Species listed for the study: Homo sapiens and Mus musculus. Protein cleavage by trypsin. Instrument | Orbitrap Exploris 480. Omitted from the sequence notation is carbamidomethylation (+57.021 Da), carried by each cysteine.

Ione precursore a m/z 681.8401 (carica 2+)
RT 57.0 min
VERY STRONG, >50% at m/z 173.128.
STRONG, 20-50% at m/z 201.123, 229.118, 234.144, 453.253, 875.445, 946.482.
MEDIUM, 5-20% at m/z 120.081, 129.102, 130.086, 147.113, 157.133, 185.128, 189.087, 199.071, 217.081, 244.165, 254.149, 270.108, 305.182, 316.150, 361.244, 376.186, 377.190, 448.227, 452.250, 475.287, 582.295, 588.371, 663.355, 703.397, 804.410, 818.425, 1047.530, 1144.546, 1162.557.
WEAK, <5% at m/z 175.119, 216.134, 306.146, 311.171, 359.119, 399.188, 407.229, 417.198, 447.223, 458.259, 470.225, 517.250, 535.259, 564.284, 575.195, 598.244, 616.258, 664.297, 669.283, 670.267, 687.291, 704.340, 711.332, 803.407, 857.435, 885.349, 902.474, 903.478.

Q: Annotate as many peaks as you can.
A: 147.113 [y1]; 361.244 [y3]; 475.287 [y4]; 588.371 [y5]; 703.397 [y6]; 818.425 [y7]; 875.445 [y8]; 946.482 [y9]; 1047.530 [y10]; 1162.557 [y11]; 201.123 [b2]; 316.150 [b3]; 417.198 [b4]; 129.102 [y1-H2O]; 130.086 [y1-NH3]; 458.259 [y4-NH3]; 857.435 [y8-H2O]; 1144.546 [y11-H2O]; 399.188 [b4-H2O]; 470.225 [b5-H2O]; 173.128 [a2]; 189.087 [int. DT-CO]; 199.071 [int. DT-H2O]; 217.081 [int. DT]; 229.118 [int. LD]; 359.119 [int. AGDD]

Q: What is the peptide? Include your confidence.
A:
  SLDTAGDDINTIK, probability 0.99

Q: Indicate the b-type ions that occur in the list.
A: b2, b3 and b4.

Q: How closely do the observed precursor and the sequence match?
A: m/z calculated: 681.8410. Resulting error: -1.3 ppm.

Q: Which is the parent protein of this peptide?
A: Sorting nexin-13 (SNX13, Q9Y5W8, Homo sapiens), residues 319 to 331; the same sequence is also encoded elsewhere (other genes: 1).

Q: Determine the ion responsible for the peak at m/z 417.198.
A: m/z 417.198 = b4; the first 4 residues (SLDT), charge 1+.